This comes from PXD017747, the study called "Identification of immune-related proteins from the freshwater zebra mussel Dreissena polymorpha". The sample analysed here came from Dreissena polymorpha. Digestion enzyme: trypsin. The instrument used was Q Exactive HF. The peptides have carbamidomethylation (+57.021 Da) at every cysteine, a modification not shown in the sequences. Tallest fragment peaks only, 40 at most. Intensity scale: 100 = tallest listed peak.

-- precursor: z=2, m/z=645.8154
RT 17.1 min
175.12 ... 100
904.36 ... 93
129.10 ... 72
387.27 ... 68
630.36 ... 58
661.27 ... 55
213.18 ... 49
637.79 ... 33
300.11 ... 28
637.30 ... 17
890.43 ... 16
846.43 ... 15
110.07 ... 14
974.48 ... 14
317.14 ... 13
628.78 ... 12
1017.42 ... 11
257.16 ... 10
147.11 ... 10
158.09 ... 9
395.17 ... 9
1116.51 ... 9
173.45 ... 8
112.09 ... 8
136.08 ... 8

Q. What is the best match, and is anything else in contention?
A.
  CRQTDQDIVR, secure

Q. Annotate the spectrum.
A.
- 112.09: imm(R-NH3)
- 158.09: y_1-NH3
- 175.12: y_1
- 257.16: y_2-NH3
- 300.11: b_2-NH3
- 317.14: b_2
- 387.27: y_3
- 395.17: b_6++
- 630.36: y_5
- 637.30: p-NH3++
- 661.27: b_5
- 846.43: y_7
- 904.36: b_7
- 974.48: y_8
- 1116.51: b_9

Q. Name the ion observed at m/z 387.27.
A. m/z 387.27 is labelled y_3, which refers to the last 3 residues (IVR), charge 1+.

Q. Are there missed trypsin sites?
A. The peptide has 1, after R2.

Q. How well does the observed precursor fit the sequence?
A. The m/z calculates to 645.8146, so the error is +1.2 ppm.

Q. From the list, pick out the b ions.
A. b2, b5, b6, b7 and b9.